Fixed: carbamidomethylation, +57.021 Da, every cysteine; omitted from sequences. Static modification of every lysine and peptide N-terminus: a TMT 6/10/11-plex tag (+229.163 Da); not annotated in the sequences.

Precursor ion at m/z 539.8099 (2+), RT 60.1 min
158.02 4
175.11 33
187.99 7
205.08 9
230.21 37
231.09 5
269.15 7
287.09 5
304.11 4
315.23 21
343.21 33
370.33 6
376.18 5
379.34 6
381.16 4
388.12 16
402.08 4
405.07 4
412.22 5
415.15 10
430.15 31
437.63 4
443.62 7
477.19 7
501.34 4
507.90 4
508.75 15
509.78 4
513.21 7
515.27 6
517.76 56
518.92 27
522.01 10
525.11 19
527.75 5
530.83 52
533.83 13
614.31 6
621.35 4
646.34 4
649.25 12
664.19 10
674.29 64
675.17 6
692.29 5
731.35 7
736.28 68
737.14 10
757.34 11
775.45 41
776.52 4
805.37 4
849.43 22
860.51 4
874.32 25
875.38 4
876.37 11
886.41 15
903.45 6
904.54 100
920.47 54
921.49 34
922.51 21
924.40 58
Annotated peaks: b6 = 904.54, y6 = 736.28, b4 = 674.29, parent-H2O²⁺ = 530.83, b5 = 775.45, y1 = 175.11, b1 = 343.21, b2 = 430.15, a1 = 315.23, y3-NH3 = 388.12, b6-H2O = 886.41, y5 = 649.25, b5-H2O = 757.34, y6+i = 737.14, a3 = 515.27, b4+i = 675.17, b2-H2O = 412.22, y2-NH3 = 287.09, b5+i = 776.52, y3 = 405.07, a4 = 646.34, y2 = 304.11, y1-NH3 = 158.02
Proposed sequence: ISIMTER, probability 0.95
Modified residues: only the fixed ones | Elemental formula: C43[13C]4H84N11[15N]O14S | Calculated monoisotopic mass: 1077.6055 Da | Share of listed intensity explained: 50% | Bond coverage: 5 of 6 | Observed mass: 1077.605 Da | Order taken from the database: I3-M4

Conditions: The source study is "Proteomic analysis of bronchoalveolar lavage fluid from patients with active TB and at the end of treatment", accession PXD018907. Species sampled: Homo sapiens. Experimental condition: material: bronchoalveolar lavage fluid supernatant; mixed groups: active TB pretreatment and end of treatment in one TMT set; extract: albumin and IgG depleted, C18 StageTip fractionated peptides; fraction: fraction 4. Proteins were cut into peptides with trypsin. Setup: Orbitrap Fusion Lumos, CID. Expect fragment mass errors of up to 0.5 m/z.